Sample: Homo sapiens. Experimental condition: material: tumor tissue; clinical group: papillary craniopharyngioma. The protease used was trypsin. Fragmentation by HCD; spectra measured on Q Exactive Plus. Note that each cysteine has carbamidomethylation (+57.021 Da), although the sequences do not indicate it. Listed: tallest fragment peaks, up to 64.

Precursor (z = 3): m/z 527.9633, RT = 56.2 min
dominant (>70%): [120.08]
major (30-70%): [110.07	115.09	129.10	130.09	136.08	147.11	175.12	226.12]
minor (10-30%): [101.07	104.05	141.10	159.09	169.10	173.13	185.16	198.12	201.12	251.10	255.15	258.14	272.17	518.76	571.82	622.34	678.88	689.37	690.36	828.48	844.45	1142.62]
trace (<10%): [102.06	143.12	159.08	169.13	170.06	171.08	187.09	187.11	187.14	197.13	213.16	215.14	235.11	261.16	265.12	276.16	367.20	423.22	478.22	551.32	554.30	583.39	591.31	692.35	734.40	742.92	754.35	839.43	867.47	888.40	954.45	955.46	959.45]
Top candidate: PQLTPARPQGLFEK (confidence 99%)
PTMs: none; Molecular formula: C72H116N20O20; Theoretical neutral mass: 1580.8675 Da; Precursor mass error: +0.4 ppm; Share of listed intensity explained: 42%; Bonds covered: 7 of 13; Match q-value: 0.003; Protein match: Protein FAM83H (FAM83H, Q6ZRV2); Measured neutral mass: 1580.868 Da; Specificity: one end was not made by the enzyme
Assignments:
101.07	Q immonium
102.06	E immonium
120.08	F immonium
129.10	y1-H2O
130.09	y1-NH3
147.11	y1
198.12	a2
226.12	b2
258.14	y2-H2O
276.16	y2
423.22	y3
571.82	y10++
591.31	b6-NH3
622.34	y11++
678.88	y12++
734.40	y13-NH3++
742.92	y13++
1142.62	y10